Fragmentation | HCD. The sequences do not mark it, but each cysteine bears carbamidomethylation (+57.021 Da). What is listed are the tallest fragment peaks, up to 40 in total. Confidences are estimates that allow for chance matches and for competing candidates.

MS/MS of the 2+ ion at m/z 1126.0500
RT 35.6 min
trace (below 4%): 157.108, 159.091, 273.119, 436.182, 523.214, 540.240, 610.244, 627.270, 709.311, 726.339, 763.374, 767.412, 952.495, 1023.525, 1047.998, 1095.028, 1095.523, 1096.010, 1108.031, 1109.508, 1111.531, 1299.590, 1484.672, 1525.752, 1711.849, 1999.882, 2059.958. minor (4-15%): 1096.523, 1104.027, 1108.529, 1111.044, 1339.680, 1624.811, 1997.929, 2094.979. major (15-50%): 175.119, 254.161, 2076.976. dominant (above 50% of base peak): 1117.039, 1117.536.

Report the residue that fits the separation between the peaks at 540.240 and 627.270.
Observed difference: 87.030. Matching residue: serine (S). Residue mass: 87.032.

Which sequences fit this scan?
RPGVQTQGQATGSAWVSSYDR
Probability: 99%

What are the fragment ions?
157.11  y1-H2O
159.09  imm W
175.12  y1
254.16  b2
273.12  y2-NH3
436.18  y3-NH3
523.21  y4-NH3
540.24  y4
610.24  y5-NH3
627.27  y5
709.31  y6-NH3
726.34  y6
763.37  b15++
767.41  b7
952.50  b9
1023.53  b10
1048.00  y20++
1109.51  y10-H2O
1117.04  p-H2O++
1117.54  p-NH3++
1299.59  y12
1339.68  b14
1484.67  y14
1525.75  b15
1624.81  b16
1711.85  b17
1997.93  y19
2059.96  b20-NH3
2076.98  b20
2094.98  y20

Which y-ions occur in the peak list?
y1, y4, y5, y6, y12, y14, y19 and y20.